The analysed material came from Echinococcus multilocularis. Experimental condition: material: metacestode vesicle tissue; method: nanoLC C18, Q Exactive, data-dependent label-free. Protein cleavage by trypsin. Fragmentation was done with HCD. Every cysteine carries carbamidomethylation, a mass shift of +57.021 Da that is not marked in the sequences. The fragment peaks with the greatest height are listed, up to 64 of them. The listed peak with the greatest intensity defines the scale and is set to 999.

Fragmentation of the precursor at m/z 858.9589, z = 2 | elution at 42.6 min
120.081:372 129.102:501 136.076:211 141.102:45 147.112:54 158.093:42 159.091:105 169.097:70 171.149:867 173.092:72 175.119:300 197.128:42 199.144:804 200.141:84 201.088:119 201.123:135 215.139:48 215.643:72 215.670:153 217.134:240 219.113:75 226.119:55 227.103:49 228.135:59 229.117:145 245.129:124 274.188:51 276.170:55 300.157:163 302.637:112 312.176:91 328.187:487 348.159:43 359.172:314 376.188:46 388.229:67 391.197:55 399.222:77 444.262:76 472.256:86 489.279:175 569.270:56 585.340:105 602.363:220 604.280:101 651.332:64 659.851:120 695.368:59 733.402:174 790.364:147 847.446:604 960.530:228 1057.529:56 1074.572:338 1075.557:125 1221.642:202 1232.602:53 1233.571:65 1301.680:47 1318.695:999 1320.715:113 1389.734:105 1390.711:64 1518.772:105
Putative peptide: VVEAPFNINMLTNVR
Confidence: very high
Modifications: none; Error: +0.2 ppm; Observed mass: 1715.903 Da
Fragment assignments: 120.08 = F immonium, 141.10 = AP-28 internal, 158.09 = y1-17, 169.10 = AP internal, 171.15 = a2, 173.09 = EA-28 internal, 175.12 = y1, 197.13 = LT-18 internal, 199.14 = b2, 200.14 = NI-28 internal, 201.09 = EA internal, 201.12 = VE-28 internal, 215.14 = LT internal, 217.13 = PF-28 internal, 228.14 = NI internal, 229.12 = VE internal, 245.13 = PF internal, 274.19 = y2, 300.16 = VEA internal, 328.19 = b3, 359.17 = PFN internal, 388.23 = y3, 399.22 = b4, 472.26 = y4-17, 489.28 = y4, 585.34 = y5-17, 602.36 = y5, 651.33 = y11-17(2+), 659.85 = y11(2+), 695.37 = y12(2+), 733.40 = y6, 847.45 = y7, 960.53 = y8, 1074.57 = y9, 1221.64 = y10, 1318.70 = y11, 1389.73 = y12, 1518.77 = y13